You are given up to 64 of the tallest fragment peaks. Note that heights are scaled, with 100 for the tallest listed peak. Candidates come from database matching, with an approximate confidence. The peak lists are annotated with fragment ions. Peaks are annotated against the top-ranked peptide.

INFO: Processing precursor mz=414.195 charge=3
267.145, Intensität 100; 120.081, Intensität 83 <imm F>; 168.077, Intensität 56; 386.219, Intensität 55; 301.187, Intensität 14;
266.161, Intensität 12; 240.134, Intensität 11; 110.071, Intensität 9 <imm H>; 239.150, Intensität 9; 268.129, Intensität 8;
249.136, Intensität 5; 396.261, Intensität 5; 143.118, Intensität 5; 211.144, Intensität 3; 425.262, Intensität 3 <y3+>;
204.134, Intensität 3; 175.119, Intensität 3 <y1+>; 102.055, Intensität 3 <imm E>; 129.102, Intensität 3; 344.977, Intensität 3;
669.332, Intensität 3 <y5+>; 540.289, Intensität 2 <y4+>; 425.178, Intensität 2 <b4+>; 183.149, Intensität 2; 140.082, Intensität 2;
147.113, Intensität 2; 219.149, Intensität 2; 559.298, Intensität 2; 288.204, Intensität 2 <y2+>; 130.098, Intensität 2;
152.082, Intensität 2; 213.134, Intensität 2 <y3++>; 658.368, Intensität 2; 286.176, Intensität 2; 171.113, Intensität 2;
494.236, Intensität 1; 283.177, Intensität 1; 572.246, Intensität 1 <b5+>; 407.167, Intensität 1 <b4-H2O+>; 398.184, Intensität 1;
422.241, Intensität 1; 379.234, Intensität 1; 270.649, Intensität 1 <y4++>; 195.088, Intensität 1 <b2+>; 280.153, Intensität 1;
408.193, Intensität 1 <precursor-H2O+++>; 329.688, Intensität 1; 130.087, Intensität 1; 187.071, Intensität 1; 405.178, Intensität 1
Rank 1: HGETFEDHLR - 99%
PTMs: none
Calculated mass: 1239.5632 Da
Backbone bonds with an ion: 7 of 9
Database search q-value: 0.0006
Order taken from the database: H1-G2, E3-T4

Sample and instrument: Conditions of this sample: organism: Phelipanche ramosa; material: seeds. Protein cleavage by trypsin. Instrument used: Orbitrap Exploris 240. Fragmentation used: HCD.